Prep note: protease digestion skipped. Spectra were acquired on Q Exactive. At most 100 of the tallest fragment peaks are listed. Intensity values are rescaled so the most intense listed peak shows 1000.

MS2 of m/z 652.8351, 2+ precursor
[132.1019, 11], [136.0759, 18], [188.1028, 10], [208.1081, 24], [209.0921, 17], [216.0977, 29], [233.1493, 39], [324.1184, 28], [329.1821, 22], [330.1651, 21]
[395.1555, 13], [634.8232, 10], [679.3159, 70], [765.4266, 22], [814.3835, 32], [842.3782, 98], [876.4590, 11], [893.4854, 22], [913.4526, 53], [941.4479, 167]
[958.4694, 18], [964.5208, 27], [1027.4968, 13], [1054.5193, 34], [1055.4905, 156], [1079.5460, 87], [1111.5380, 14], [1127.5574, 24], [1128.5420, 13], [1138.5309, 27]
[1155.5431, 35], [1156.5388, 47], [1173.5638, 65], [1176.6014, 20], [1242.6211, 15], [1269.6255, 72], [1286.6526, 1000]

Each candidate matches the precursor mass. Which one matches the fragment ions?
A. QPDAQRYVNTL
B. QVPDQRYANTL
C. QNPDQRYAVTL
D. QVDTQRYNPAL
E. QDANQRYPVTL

A

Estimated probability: 0.99
Assigned peaks: 132.1019: y1; 233.1493: y2; 765.4266: y6; 893.4854: y7; 964.5208: y8; 1079.5460: y9; 1176.6014: y10; 958.4694: b8; 1173.5638: b10; 329.1821: y3-18; 330.1651: y3-17; 876.4590: y7-17; 208.1081: b2-18; 209.0921: b2-17; 324.1184: b3-17; 395.1555: b4-17; 679.3159: b6-17; 842.3782: b7-17; 941.4479: b8-17; 1055.4905: b9-17; 1156.5388: b10-17; 188.1028: internal-NT-28; 216.0977: internal-NT; 136.0759: imm. Y